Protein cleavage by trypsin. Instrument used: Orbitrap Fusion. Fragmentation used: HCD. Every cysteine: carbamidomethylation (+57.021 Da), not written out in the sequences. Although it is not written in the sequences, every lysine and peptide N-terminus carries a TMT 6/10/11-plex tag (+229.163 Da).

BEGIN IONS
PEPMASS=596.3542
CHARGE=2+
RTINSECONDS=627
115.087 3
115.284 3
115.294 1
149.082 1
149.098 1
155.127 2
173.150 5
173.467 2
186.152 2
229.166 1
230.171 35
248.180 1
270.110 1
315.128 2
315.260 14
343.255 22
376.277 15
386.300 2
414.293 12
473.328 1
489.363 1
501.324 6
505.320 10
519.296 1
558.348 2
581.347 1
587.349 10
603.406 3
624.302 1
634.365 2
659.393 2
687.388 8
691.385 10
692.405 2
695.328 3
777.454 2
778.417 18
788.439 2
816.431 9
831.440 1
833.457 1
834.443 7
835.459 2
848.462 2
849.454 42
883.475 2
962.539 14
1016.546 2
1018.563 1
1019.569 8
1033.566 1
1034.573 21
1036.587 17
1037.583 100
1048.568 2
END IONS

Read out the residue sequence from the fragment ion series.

Precursor: m/z 596.3542; charge: 2+; neutral mass: 1190.694 Da.

Beginning at water plus a proton (19.018), read the y ions from the C-terminus:
y1 376.277: +357.259 = K(+229.16)
y2 505.320: +129.043 = E
y3 634.365: +129.045 = E
y4 691.385: +57.020 = G
y5 778.417: +87.032 = S
y6 849.454: +71.037 = A
The whole peptide (MH+) lies 342.25 above the last y ion, matching L/I with the terminal +229.16

b series, read from the N-terminus, beginning at a proton (1.007):
b1 343.255: +342.248 = L/I with the terminal +229.16
b2 414.293: +71.038 = A
b3 501.324: +87.031 = S
b4 558.348: +57.024 = G
b5 687.388: +129.040 = E
b6 816.431: +129.043 = E
From the final b ion to the whole peptide (MH+ minus water): 357.26 = K(+229.16)

The assignment is IASGEEK, and calculation gives its mass as 1190.691 Da. The masses do not tell L from I, so that choice is not read from the ladders.

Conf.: 0.99
What each peak is: y1 = 376.277, y2 = 505.320, y3 = 634.365, y4 = 691.385, y5 = 778.417, y6 = 849.454, b1 = 343.255, b2 = 414.293, b3 = 501.324, b4 = 558.348, b5 = 687.388, b6 = 816.431, y6-H2O = 831.440, a1 = 315.260, a2 = 386.300, a3 = 473.328, a5 = 659.393, a6 = 788.439, precursor-H2O++ = 587.349, cleaved tag = 230.171